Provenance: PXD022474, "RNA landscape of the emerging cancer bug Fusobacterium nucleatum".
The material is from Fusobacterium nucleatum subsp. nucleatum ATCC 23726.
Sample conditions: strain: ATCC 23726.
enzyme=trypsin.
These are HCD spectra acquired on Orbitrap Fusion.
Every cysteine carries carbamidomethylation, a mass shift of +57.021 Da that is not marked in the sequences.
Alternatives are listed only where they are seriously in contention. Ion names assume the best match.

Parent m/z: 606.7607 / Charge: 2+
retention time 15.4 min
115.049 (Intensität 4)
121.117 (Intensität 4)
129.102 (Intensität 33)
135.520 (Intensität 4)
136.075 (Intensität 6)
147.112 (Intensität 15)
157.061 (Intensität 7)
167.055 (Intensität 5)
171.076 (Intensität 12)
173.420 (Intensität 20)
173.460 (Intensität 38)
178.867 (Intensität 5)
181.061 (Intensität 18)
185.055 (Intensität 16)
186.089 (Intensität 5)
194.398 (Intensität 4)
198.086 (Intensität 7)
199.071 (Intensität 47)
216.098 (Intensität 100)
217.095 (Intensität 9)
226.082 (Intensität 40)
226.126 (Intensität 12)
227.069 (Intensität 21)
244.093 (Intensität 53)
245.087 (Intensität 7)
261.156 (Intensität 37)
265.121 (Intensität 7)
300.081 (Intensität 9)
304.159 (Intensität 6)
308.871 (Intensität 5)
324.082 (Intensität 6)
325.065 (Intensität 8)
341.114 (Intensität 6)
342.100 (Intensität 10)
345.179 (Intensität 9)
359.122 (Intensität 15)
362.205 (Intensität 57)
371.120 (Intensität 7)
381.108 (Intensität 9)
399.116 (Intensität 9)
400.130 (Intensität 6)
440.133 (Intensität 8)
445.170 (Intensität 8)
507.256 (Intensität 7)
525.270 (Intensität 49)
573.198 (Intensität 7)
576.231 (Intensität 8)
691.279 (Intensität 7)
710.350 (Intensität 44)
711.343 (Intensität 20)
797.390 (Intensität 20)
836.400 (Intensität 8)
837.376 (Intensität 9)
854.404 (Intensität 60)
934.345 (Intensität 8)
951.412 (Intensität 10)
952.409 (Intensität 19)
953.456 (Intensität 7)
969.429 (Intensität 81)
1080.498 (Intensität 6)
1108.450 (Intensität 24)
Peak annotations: 147.112: y1, 261.156: y2, 362.205: y3, 525.270: y4, 710.350: y6, 797.390: y7, 854.404: y8, 969.429: y9, 244.093: b2, 359.122: b3, 129.102: y1-H2O, 345.179: y3-NH3, 507.256: y4-H2O, 836.400: y8-H2O, 837.376: y8-NH3, 951.412: y9-H2O, 952.409: y9-NH3, 226.082: b2-H2O, 227.069: b2-NH3, 341.114: b3-H2O, 399.116: b4-NH3, 216.098: a2, 186.089: int GQ, 265.121: int YT, 136.075: imm. Y
Top candidate: NEDGSGQYTNK [99%]
Calculated mass: 1211.5055 Da
Precursor mass error: +1.1 ppm
Explained intensity: 65%
Source protein: OmpA family protein (HMPREF0397_0908, D5RCH3)
Position in protein: 146-156
Taxon: Fusobacterium nucleatum
Measured neutral mass: 1211.507 Da
Order not fixed by the main ion series: N1-E2, G6-Q7